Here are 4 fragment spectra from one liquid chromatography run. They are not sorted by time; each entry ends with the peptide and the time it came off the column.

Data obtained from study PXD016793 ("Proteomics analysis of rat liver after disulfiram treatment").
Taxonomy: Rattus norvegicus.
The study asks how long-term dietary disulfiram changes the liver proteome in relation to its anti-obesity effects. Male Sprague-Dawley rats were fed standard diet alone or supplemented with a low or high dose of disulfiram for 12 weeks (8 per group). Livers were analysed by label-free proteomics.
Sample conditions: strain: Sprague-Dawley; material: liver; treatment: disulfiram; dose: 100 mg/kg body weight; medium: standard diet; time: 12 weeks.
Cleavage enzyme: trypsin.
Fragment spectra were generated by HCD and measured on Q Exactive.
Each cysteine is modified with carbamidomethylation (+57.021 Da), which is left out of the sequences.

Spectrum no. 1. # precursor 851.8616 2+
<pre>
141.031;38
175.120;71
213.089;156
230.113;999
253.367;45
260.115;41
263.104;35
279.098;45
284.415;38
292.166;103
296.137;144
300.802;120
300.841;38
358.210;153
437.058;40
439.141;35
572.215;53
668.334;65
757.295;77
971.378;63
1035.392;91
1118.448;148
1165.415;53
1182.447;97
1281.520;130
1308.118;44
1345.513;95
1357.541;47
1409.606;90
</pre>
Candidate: GTHM(ox)ENAYDFYKPN - 0.99
Assignments:
  213.09 y2-NH3
  230.11 y2
  263.10 internal-DF
  279.10 internal-YD
  292.17 internal-YK
  296.14 b3
  358.21 y3
  572.22 b5
  668.33 y5
  757.30 b7
  1035.39 b9
  1165.42 b10-NH3
  1182.45 b10
  1281.52 b11-CH4SO
  1345.51 b11
  1409.61 b12-CH4SO
RT (min): 62.7

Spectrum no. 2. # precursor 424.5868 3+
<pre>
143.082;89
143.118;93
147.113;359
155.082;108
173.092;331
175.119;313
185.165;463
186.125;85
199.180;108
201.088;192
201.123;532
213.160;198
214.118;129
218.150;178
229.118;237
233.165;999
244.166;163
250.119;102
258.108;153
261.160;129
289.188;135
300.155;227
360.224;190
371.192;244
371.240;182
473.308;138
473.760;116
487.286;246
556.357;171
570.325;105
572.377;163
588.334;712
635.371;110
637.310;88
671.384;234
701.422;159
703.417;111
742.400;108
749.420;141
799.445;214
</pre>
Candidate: VLLFQN(deam)GKPVR - 0.99
Assignments:
  175.12 y1
  185.17 a2
  186.13 y3 2+
  213.16 b2
  371.24 y3
  473.31 b4
  473.76 y8 2+
  556.36 y5
  671.38 y6
  799.45 y7
RT (min): 75.6

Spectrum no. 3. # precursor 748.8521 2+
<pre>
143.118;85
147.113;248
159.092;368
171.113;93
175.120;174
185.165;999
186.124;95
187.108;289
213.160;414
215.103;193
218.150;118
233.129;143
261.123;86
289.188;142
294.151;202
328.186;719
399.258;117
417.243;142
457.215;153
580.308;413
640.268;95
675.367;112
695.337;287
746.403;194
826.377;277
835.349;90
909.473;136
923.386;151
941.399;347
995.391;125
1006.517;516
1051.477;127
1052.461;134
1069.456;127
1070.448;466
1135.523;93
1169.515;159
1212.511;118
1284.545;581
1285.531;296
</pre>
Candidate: LVDVEDMN(deam)YQAAK - 0.99
Assignments:
  147.11 y1
  185.17 a2
  187.11 internal-VD-CO
  213.16 b2
  215.10 internal-VD
  218.15 y2
  289.19 y3
  328.19 b3
  417.24 y4
  580.31 y5
  695.34 y6
  826.38 y7
  923.39 y8-H2O
  941.40 y8
  1070.45 y9
  1169.52 y10
  1284.55 y11
RT (min): 82.0

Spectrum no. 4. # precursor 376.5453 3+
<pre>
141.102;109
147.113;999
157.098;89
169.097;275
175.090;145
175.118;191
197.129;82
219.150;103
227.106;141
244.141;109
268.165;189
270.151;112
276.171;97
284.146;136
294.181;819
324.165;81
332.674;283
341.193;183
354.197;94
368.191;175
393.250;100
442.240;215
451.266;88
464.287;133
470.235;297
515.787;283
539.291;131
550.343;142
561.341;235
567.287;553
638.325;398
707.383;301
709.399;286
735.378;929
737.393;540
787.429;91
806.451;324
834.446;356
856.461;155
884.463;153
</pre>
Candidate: PSRPEPAVFK - 0.99
Assignments:
  141.10 internal-PA-CO
  147.11 y1
  157.10 a2
  169.10 internal-PA
  197.13 y3 2+
  244.14 internal-SR
  268.17 internal-PAV
  276.17 y2-H2O
  284.15 b5 2+
  294.18 y2
  324.17 b3-NH3
  332.67 b6 2+
  341.19 b3
  368.19 b7 2+
  393.25 y3
  464.29 y4
  470.24 internal-SRPE
  515.79 y9 2+
  539.29 a5
  561.34 y5
  567.29 b5
  707.38 a7
  735.38 b7
  787.43 y7
  806.45 a8
  834.45 b8
RT (min): 58.0